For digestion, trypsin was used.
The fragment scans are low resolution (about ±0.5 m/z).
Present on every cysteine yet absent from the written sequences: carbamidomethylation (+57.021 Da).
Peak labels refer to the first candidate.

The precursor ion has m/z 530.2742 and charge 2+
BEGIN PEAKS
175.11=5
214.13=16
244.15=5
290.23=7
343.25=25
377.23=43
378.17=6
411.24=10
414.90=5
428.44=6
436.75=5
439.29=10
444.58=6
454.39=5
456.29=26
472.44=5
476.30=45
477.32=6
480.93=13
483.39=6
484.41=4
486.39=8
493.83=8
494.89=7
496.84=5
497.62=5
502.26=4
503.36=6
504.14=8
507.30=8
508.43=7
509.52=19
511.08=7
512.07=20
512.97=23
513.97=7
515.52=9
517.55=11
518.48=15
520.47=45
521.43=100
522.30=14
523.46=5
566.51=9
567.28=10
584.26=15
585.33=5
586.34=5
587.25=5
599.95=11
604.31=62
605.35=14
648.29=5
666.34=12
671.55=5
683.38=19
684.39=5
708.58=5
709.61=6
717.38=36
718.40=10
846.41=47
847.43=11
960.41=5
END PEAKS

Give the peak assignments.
{"521.43": "parent-H2O^2+", "604.31": "y5", "846.41": "y7", "476.30": "y4", "377.23": "y3", "717.38": "y6", "456.29": "b4", "343.25": "b3", "683.38": "b6", "214.13": "b2", "584.26": "b5", "605.35": "y5 iso1", "480.93": "y8^2+", "666.34": "b6-NH3", "847.43": "y7 iso1", "567.28": "b5-NH3", "439.29": "b4-NH3", "718.40": "y6 iso1", "290.23": "y2", "477.32": "y4 iso1", "378.17": "y3 iso1", "175.11": "y1", "587.25": "y5-NH3", "960.41": "y8", "684.39": "b6 iso1", "585.33": "b5 iso1"}

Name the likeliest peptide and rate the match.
{"VNELQVSDR": 0.99}

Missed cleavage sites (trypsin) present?
No missed sites.

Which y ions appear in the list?
y1, y2, y3, y4, y5, y6, y7 and y8.

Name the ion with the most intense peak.
What appears at m/z 521.43 is parent-H2O^2+, namely the whole peptide after loss of water.